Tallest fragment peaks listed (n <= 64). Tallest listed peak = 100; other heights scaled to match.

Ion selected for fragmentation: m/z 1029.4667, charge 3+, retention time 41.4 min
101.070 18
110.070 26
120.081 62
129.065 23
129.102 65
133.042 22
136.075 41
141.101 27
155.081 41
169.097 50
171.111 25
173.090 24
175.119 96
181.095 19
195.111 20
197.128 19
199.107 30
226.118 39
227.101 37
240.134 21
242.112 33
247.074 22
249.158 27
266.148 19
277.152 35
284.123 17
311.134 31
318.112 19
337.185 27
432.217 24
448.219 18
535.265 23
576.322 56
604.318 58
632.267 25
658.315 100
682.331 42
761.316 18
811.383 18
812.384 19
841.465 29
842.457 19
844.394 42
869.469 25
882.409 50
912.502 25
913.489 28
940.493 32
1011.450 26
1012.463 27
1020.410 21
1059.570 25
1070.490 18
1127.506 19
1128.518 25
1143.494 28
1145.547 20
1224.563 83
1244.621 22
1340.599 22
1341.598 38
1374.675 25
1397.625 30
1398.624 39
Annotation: y1 (175.119), immonium F (120.081), b6 (604.318), a6 (576.322), y7 (882.409), y5 (682.331), y12 isotope (1398.624), b10 (940.493), y12 (1397.625), a9 (841.465), int(APPA) (337.185), y8 isotope (1012.463), y8 (1011.450), a10 (912.502), b9 (869.469), y4 (535.265), immonium C(cam) (133.042), y11 (1340.599), int(PAA) (240.134), int(APP) (266.148), y6 isotope (812.384), y6 (811.383), immonium Q (101.070)
Top hit: FRAGTAPPAAFGGAEC(+57.02)QGPTMEAEFC(+57.02)SLR 90%
Modified residues: carbamidomethylation on C16 and carbamidomethylation on C26; Elemental formula: C132H200N38O42S3; Monoisotopic mass: 3085.3844 Da; Error: -2.0 ppm; Cleavages seen: 11 of 28; Measured neutral mass: 3085.378 Da

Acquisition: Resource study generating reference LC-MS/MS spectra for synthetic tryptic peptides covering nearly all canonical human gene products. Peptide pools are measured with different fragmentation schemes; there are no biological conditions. Sample details: run type: standard. MS/MS fragmentation: HCD. Material: synthetic peptides.